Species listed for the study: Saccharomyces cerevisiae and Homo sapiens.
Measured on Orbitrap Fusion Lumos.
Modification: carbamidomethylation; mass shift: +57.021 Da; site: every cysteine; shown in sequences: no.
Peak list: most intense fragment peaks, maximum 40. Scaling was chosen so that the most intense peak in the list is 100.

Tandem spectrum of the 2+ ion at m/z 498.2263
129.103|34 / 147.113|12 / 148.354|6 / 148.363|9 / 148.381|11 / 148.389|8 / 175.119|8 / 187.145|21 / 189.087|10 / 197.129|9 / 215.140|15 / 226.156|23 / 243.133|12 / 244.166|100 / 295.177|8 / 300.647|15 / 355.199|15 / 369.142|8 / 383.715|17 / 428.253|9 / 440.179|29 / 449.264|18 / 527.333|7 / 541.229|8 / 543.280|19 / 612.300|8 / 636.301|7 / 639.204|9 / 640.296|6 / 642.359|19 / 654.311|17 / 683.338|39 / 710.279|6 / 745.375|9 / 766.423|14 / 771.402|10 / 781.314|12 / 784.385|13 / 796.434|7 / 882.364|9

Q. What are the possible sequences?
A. LTAS[+79.9663]PSDPK (very high, 99%)

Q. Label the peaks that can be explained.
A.
m/z 147.113: y1
m/z 244.166: y2
m/z 543.280: y5
m/z 710.279: y6
m/z 781.314: y7
m/z 882.364: y8
m/z 215.140: b2
m/z 129.103: y1-H2O
m/z 226.156: y2-H2O
m/z 612.300: y6-H3PO4
m/z 683.338: y7-H3PO4
m/z 784.385: y8-H3PO4
m/z 197.129: b2-H2O
m/z 355.199: b4-H3PO4
m/z 654.311: b7-H3PO4
m/z 187.145: a2